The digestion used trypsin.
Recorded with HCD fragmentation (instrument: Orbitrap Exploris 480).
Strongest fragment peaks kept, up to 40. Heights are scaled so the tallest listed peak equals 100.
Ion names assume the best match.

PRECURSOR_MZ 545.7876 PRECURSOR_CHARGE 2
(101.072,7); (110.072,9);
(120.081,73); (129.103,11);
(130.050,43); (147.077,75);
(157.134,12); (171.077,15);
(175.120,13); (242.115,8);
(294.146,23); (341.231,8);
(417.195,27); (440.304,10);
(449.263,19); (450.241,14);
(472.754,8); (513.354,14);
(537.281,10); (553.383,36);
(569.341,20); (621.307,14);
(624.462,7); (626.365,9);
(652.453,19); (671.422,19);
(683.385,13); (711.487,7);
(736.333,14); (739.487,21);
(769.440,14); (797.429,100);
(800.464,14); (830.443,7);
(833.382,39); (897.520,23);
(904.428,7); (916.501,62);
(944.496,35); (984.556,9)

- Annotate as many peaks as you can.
  101.07 = imm. Q | 120.08 = imm. F | 130.05 = y_1-NH3+ | 147.08 = y_1+ | 157.13 = a_2+ | 294.15 = y_2+ | 341.23 = b_3+ | 440.30 = b_4+ | 472.75 = b_9++ | 569.34 = b_5+ | 626.37 = b_6+ | 683.39 = b_7+ | 797.43 = b_8+ | 916.50 = a_9+ | 944.50 = b_9+

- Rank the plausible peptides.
  * AIRVEGGNFQ 99%

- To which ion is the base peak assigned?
  The ion observed at m/z 797.429 is b_8+. It represents the first 8 residues (AIRVEGGN), charge 1+.

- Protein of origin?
  UPF0251 protein GFC01_13705 (GFC01_13705, A0A6N7ITP4, Desulfofundulus thermobenzoicus), residues 86 to 95; it is shared, with other genes numbering 1.

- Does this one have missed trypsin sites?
  1 left uncut: after R3.

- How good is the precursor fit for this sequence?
  m/z calculated: 545.7856. Resulting error: +3.6 ppm.